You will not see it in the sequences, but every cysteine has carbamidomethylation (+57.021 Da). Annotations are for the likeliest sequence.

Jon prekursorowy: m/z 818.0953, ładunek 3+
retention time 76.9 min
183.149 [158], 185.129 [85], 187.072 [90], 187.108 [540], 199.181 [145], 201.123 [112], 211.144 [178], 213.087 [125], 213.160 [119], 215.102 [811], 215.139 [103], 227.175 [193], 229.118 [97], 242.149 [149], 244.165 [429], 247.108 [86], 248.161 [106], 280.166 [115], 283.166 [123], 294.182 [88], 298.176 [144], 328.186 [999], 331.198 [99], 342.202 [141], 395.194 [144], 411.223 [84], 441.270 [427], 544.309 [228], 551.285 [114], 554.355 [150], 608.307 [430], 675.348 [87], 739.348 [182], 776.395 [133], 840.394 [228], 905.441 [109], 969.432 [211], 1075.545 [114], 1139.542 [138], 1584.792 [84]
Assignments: PL-CO internal at 183.149 | a2 at 187.108 | LL-CO internal at 199.181 | VT internal at 201.123 | PL internal at 211.144 | VL internal at 213.160 | b2 at 215.102 | LL internal at 227.175 | LD internal at 229.118 | y2 at 248.161 | VTP-H2O internal at 280.166 | VTP internal at 298.176 | b3 at 328.186 | y3-CH4SO at 331.198 | LLD internal at 342.202 | y3 at 395.194 | b4 at 441.270 | y6-CH4SO at 544.309 | y5 at 551.285 | b5 at 554.355 | y6 at 608.307 | y7-CH4SO at 675.348 | y7 at 739.348 | y8-CH4SO at 776.395 | y8 at 840.394 | y9-CH4SO at 905.441 | y9 at 969.432 | y11-CH4SO at 1075.545 | y11 at 1139.542
Suggested sequence: DVLLLDVTPLSFGIETMGGVM(ox)TK
Match probability: 99%
Modified residues: oxidation on M21
Calculated monoisotopic mass: 2451.2641 Da
Protein: Chaperone protein DnaK (dnaK, B6EKA1)
Residues: 387-409
Organism: Aliivibrio salmonicida
Observed mass: 2451.264 Da
Residues the ladder does not order: D1-V2, D6-F12, G13-I14, G19-V20, T22-K23

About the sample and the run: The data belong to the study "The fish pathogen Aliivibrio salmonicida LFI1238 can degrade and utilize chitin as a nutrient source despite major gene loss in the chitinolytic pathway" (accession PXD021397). The sample was obtained from Aliivibrio salmonicida LFI1238. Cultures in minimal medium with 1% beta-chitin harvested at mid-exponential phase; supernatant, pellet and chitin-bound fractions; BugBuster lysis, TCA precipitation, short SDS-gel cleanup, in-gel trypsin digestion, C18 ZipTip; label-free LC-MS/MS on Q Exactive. Sample details: strain: LFI1238; medium: minimal medium with 1% beta-chitin as sole carbon source; time: mid-exponential phase. The proteins underwent trypsin digestion. For these measurements the instrument was Q Exactive and fragmentation was done by HCD.